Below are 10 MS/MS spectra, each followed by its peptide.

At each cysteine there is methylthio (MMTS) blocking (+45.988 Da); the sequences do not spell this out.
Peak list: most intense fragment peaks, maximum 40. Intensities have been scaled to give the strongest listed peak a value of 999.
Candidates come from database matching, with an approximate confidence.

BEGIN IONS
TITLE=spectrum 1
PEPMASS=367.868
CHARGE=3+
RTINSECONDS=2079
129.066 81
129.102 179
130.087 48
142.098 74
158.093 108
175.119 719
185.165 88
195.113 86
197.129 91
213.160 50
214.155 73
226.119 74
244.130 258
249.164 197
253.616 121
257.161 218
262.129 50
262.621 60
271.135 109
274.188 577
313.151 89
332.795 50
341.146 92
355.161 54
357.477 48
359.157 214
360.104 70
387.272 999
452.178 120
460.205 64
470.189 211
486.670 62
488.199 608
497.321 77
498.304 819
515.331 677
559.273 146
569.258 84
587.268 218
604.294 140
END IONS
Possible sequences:
#1 KDDEVQIVR | very high
Cleavages seen: 7 of 8
Protein match: Large ribosomal subunit protein uL24z (RPL26A, P51414)
Position in protein: 51-59
Neutral mass: 1100.582 Da
Residues whose order the peaks leave open: K1-D2
Interpreted peaks: 158.093 = y1-NH3, 175.119 = y1, 185.165 = int. IV-CO, 213.160 = int. IV, 226.119 = b2-H2O, 244.130 = b2, 257.161 = y2-NH3, 274.188 = y2, 341.146 = b3-H2O, 359.157 = b3, 360.104 = int. DDE, 387.272 = y3, 460.205 = a4, 470.189 = b4-H2O, 488.199 = b4, 497.321 = y4-H2O, 498.304 = y4-NH3, 515.331 = y4, 559.273 = a5, 569.258 = b5-H2O, 587.268 = b5

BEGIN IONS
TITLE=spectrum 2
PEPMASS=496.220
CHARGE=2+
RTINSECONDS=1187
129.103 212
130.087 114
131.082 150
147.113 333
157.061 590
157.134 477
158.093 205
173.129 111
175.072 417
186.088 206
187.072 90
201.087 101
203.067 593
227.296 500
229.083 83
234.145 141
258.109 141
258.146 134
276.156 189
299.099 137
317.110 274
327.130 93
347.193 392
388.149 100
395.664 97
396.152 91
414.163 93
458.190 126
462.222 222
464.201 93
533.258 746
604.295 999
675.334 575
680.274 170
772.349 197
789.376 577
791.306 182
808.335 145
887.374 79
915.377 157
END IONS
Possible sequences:
#1 SDNAAADAEK | very high
Cleavages seen: 8 of 9
Neutral mass: 990.425 Da
Residues whose order the peaks leave open: S1-D2
Interpreted peaks: 129.103 = y1-H2O, 130.087 = y1-NH3, 147.113 = y1, 158.093 = int. NA-CO, 175.072 = a2, 186.088 = int. NA, 187.072 = int. AD, 201.087 = int. AE, 203.067 = b2, 258.109 = int. AAD, 258.146 = y2-H2O, 276.156 = y2, 299.099 = b3-H2O, 317.110 = b3, 347.193 = y3, 388.149 = b4, 462.222 = y4, 533.258 = y5, 604.295 = y6, 675.334 = y7, 772.349 = y8-NH3, 789.376 = y8, 887.374 = y9-NH3

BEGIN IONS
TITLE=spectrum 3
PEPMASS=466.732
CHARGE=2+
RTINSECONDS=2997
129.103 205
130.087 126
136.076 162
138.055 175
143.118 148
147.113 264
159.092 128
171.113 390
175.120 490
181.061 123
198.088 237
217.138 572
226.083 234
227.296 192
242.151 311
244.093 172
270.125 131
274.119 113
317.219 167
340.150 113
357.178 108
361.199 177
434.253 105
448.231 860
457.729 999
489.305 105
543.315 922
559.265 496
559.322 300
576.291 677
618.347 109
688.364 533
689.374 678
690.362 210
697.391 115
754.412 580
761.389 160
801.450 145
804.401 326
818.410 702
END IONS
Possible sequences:
#1 QDLQSWR | very high
Cleavages seen: 6 of 6
Neutral mass: 931.449 Da
Residues whose order the peaks leave open: none
Interpreted peaks: 159.092 = imm. W, 175.120 = y1, 226.083 = b2-H2O, 242.151 = int. LQ, 244.093 = b2, 274.119 = int. SW, 340.150 = b3-NH3, 357.178 = b3, 361.199 = y2, 448.231 = y3, 457.729 = precursor-H2O²⁺, 559.265 = y4-NH3, 576.291 = y4, 689.374 = y5, 804.401 = y6

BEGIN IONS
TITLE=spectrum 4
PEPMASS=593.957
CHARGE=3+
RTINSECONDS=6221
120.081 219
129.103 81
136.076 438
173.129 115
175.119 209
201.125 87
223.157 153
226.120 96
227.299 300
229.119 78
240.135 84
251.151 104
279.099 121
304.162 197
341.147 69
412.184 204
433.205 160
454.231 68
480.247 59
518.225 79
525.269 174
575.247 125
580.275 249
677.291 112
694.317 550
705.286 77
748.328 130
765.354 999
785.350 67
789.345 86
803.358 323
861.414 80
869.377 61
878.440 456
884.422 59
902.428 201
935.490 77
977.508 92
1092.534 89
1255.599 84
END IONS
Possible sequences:
#1 IDGPAAYDVLANFEER | very high
Cleavages seen: 12 of 15
Neutral mass: 1778.849 Da
Residues whose order the peaks leave open: I1-D2, G3-A5
Interpreted peaks: 120.081 = imm. F, 136.076 = imm. Y, 175.119 = y1, 201.125 = a2, 226.120 = int. GPA, 229.119 = b2, 240.135 = int. PAA, 279.099 = int. YD, 304.162 = y2, 341.147 = int. DGPA, 433.205 = y3, 454.231 = b5, 480.247 = y8-H2O²⁺, 518.225 = int. PAAYD, 525.269 = b6, 580.275 = y4, 677.291 = y5-NH3, 694.317 = y5, 748.328 = y6-NH3, 765.354 = y6, 785.350 = b8-H2O, 803.358 = b8, 861.414 = y7-NH3, 878.440 = y7, 884.422 = b9-H2O, 902.428 = b9, 977.508 = y8, 1092.534 = y9, 1255.599 = y10

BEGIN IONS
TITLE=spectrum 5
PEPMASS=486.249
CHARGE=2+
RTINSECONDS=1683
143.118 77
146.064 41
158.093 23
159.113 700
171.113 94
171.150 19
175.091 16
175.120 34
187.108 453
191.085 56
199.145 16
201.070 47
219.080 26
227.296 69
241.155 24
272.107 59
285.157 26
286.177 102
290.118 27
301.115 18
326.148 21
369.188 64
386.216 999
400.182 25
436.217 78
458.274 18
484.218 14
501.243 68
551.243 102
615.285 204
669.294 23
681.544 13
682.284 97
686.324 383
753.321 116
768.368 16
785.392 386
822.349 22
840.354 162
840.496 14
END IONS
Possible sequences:
#1 SVVANDPGGR | very high
Cleavages seen: 6 of 9
Protein match: AP-4 complex subunit mu (AP4M, Q9SB50)
Position in protein: 173-182
Neutral mass: 970.483 Da
Residues whose order the peaks leave open: S1-V2, P7-G9
Interpreted peaks: 143.118 = int. VA-CO, 158.093 = y1-NH3, 159.113 = a2, 171.113 = int. VA, 171.150 = int. VV-CO, 175.120 = y1, 187.108 = b2, 199.145 = int. VV, 285.157 = int. VAN, 286.177 = b3, 301.115 = int. AND, 369.188 = y4-NH3, 386.216 = y4, 400.182 = int. VAND, 484.218 = y5-NH3, 501.243 = y5, 615.285 = y6, 669.294 = y7-NH3, 686.324 = y7, 768.368 = y8-NH3, 785.392 = y8

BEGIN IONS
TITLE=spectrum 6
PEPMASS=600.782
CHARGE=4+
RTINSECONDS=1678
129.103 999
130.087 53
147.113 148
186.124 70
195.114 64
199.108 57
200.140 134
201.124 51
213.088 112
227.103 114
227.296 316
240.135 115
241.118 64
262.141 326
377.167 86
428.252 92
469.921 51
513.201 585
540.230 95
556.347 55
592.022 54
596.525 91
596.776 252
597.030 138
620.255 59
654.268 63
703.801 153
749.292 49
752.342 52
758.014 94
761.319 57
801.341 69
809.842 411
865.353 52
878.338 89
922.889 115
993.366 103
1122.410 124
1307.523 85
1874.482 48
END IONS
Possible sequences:
#1 KEVAKPEPDVGKEDEENEDDK | very high
Cleavages seen: 15 of 20
Neutral mass: 2399.099 Da
Residues whose order the peaks leave open: E2-A4, P6-E7, G11-K12, N17-E18
Interpreted peaks: 129.103 = y1-H2O, 130.087 = y1-NH3, 147.113 = y1, 186.124 = int. GK, 199.108 = int. PE-CO, 200.140 = int. AK, 213.088 = int. PD, 227.103 = int. PE, 240.135 = b2-H2O, 241.118 = b2-NH3, 262.141 = y2, 377.167 = y3, 428.252 = b4, 469.921 = b13³⁺, 540.230 = y14³⁺, 556.347 = b5, 596.525 = precursor-NH3⁴⁺, 596.776 = precursor-NH3⁴⁺+i, 597.030 = precursor-NH3⁴⁺+2i, 620.255 = y5, 654.268 = y11²⁺, 703.801 = y12²⁺, 749.292 = y6, 758.014 = y20³⁺, 761.319 = y13²⁺, 809.842 = y14²⁺, 865.353 = y15-H2O²⁺, 878.338 = y7, 922.889 = y16²⁺, 993.366 = y8, 1122.410 = y9, 1307.523 = y11

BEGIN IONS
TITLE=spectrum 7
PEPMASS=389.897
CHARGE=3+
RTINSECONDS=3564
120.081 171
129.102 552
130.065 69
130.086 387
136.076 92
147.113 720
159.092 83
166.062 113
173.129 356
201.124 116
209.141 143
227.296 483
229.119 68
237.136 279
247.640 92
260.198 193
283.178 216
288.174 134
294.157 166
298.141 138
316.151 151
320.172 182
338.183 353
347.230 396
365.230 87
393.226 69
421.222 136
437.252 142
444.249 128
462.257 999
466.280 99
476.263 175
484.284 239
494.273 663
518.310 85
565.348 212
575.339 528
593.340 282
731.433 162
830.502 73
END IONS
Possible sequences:
#1 TVHVGVLDSLK | very high
Cleavages seen: 9 of 10
Neutral mass: 1166.669 Da
Residues whose order the peaks leave open: T1-V2
Interpreted peaks: 129.102 = y1-H2O, 130.086 = y1-NH3, 147.113 = y1, 173.129 = a2, 201.124 = b2, 209.141 = int. VH-CO, 229.119 = int. LD, 237.136 = int. VH, 247.640 = b5²⁺, 260.198 = y2, 288.174 = y5²⁺, 294.157 = int. HVG, 298.141 = int. LDS-H2O, 316.151 = int. LDS, 320.172 = b3-H2O, 338.183 = b3, 347.230 = y3, 393.226 = int. VHVG, 437.252 = b4, 444.249 = y4-H2O, 462.257 = y4, 466.280 = a5, 476.263 = b5-H2O, 484.284 = y9²⁺, 494.273 = b5, 565.348 = a6, 575.339 = y5, 593.340 = b6, 731.433 = y7, 830.502 = y8

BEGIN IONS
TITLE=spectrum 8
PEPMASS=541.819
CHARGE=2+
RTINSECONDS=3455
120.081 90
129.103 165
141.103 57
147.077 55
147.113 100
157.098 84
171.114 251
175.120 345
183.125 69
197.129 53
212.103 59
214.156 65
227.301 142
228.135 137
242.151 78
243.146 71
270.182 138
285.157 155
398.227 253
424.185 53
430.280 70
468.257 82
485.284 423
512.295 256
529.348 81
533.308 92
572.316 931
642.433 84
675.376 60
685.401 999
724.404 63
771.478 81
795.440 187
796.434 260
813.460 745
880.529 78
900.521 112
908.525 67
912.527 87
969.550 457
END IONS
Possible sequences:
#1 IGVQLSPNVR | very high
Cleavages seen: 7 of 9
Neutral mass: 1081.623 Da
Residues whose order the peaks leave open: P7-V9
Interpreted peaks: 129.103 = int. GV-CO, 157.098 = int. GV, 171.114 = b2, 175.120 = y1, 212.103 = int. PN, 214.156 = int. QL-CO, 228.135 = int. VQ, 242.151 = int. QL, 270.182 = b3, 285.157 = int. GVQ, 398.227 = y7-H2O²⁺, 468.257 = y4-NH3, 485.284 = y4, 533.308 = precursor-NH3²⁺, 572.316 = y5, 685.401 = y6, 796.434 = y7-NH3, 813.460 = y7, 880.529 = a9, 908.525 = b9, 912.527 = y8, 969.550 = y9

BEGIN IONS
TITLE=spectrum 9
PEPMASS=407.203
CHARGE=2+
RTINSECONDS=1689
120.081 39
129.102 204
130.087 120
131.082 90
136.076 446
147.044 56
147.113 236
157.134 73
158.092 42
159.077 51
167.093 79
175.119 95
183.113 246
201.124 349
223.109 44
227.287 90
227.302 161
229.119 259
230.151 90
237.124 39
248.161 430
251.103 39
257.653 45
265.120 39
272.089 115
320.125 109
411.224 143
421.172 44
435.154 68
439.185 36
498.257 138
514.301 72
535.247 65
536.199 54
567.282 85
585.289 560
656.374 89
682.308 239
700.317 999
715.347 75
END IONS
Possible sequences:
#1 LDSSYTK | very high
Cleavages seen: 6 of 6
Neutral mass: 812.391 Da
Residues whose order the peaks leave open: none
Interpreted peaks: 129.102 = y1-H2O, 130.087 = y1-NH3, 136.076 = imm. Y, 147.113 = y1, 201.124 = a2, 223.109 = int. SY-CO, 229.119 = b2, 230.151 = y2-H2O, 237.124 = int. YT-CO, 248.161 = y2, 251.103 = int. SY, 265.120 = int. YT, 411.224 = y3, 439.185 = int. SSYT, 498.257 = y4, 567.282 = y5-H2O, 585.289 = y5, 682.308 = y6-H2O, 700.317 = y6

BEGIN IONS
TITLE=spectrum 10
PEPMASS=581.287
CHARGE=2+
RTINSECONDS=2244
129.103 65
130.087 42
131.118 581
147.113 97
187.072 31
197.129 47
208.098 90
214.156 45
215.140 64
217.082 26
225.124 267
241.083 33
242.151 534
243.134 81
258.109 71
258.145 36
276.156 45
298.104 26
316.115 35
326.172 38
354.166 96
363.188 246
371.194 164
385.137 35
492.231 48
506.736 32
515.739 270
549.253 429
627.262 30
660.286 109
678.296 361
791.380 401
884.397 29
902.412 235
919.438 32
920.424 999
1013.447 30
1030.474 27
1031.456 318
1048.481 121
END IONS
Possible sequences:
#1 LQELEGESEK | very high
Cleavages seen: 9 of 9
Neutral mass: 1160.559 Da
Residues whose order the peaks leave open: none
Interpreted peaks: 129.103 = y1-H2O, 130.087 = y1-NH3, 147.113 = y1, 187.072 = int. EG, 214.156 = a2, 215.140 = int. EL-CO, 217.082 = int. ES, 225.124 = b2-NH3, 242.151 = b2, 243.134 = int. EL, 258.109 = int. QE, 258.145 = y2-H2O, 276.156 = y2, 298.104 = int. EGE-H2O, 316.115 = int. EGE, 354.166 = b3-NH3, 363.188 = y3, 371.194 = b3, 492.231 = y4, 515.739 = y9-H2O²⁺, 549.253 = y5, 660.286 = y6-H2O, 678.296 = y6, 791.380 = y7, 902.412 = y8-H2O, 920.424 = y8, 1030.474 = y9-H2O, 1031.456 = y9-NH3, 1048.481 = y9

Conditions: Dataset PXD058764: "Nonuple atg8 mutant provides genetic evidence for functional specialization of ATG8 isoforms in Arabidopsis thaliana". Sample source (organism): Arabidopsis thaliana. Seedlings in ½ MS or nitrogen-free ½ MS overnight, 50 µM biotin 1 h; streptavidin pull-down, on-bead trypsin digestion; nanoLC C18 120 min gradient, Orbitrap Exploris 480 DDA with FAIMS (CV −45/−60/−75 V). Sample details: strain: Col-0; material: seedlings, 7-day-old; extract: streptavidin pull-down of biotinylated proteins, on-bead trypsin digest. Cleaved with trypsin. The measurements used Orbitrap Exploris 480 as the mass spectrometer and HCD for fragmentation.